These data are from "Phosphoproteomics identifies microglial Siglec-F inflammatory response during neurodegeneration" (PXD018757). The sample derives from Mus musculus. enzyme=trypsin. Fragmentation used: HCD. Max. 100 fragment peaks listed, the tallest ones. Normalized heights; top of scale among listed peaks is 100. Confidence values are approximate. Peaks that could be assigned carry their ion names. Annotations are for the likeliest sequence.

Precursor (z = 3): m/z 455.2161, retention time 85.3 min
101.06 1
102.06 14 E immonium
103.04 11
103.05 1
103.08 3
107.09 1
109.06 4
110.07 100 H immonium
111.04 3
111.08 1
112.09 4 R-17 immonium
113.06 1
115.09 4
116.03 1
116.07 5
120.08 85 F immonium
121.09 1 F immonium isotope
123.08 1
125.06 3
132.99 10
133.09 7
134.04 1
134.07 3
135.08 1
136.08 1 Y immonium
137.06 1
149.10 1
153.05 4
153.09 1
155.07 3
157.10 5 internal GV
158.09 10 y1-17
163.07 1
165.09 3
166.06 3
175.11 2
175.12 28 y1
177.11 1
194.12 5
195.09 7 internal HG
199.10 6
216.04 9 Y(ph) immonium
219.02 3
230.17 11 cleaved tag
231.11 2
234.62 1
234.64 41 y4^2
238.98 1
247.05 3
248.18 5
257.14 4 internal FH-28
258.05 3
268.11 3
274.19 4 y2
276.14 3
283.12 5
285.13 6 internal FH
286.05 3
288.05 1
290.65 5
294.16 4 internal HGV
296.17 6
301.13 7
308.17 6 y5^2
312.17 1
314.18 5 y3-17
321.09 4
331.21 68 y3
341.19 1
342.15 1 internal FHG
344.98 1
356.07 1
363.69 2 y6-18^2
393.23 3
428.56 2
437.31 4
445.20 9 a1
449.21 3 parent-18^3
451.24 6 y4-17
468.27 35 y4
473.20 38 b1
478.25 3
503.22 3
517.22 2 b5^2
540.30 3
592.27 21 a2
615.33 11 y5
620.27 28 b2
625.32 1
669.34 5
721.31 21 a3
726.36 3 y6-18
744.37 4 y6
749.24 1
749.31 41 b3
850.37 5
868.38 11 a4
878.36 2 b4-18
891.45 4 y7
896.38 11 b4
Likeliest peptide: [+229.1629]-Y[+79.9663]FEFHGVR
Confidence: 0.99
Modifications: a TMT 6/10/11-plex tag on the N-terminus and phosphorylation on Y1
Formula: C59[13C]4H88N14[15N]O17P
Theoretical neutral mass: 1362.6325 Da
Precursor mass error: -4.4 ppm
Explained intensity: 78%
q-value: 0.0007
Protein: Sulfotransferase 4A1 (Sult4a1, P63046)
Position in protein: 19-26
Organism: Mus musculus
Measured neutral mass: 1362.626 Da